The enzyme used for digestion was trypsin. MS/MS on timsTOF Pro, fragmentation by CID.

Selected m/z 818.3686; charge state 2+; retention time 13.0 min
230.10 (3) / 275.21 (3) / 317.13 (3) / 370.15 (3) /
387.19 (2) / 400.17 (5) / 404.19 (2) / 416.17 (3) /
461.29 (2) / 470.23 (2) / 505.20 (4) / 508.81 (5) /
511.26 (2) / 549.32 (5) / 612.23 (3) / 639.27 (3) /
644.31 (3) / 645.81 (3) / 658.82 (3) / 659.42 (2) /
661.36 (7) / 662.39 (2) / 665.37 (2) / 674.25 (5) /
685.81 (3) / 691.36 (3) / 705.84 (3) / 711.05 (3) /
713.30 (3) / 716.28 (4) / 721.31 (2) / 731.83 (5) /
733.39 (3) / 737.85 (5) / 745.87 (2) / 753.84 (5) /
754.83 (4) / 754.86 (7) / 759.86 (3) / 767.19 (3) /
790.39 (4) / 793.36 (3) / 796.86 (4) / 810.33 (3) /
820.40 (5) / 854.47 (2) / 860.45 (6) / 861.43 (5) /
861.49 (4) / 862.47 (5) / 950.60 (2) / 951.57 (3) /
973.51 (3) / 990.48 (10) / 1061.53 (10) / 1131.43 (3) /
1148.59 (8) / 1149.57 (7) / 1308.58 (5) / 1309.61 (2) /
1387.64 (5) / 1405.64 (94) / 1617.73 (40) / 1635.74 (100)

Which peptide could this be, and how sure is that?
* ETPC(+57.02)SAEEAEAADKK (prob. 99%)

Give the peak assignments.
275.21 y2 | 661.36 y6 | 861.43 y8 | 990.48 y9 | 1061.53 y10 | 1308.58 y12 | 1405.64 y13 | 753.84 y14^2 | 644.31 y6-NH3 | 1387.64 y13-H2O | 1635.74 precursor | 674.25 int(PC(+57.02)SAEE)

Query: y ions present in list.
y2, y6, y8, y9, y10, y12, y13 and y14.

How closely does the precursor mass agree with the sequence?
The computed m/z is 818.3620; the error is therefore +8.1 ppm.

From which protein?
Galactolipid galactosyltransferase SFR2, chloroplastic (SFR2, Q93Y07), residues 86 to 100 (shared; other genes: 1).

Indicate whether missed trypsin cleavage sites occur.
1 altogether: after K14.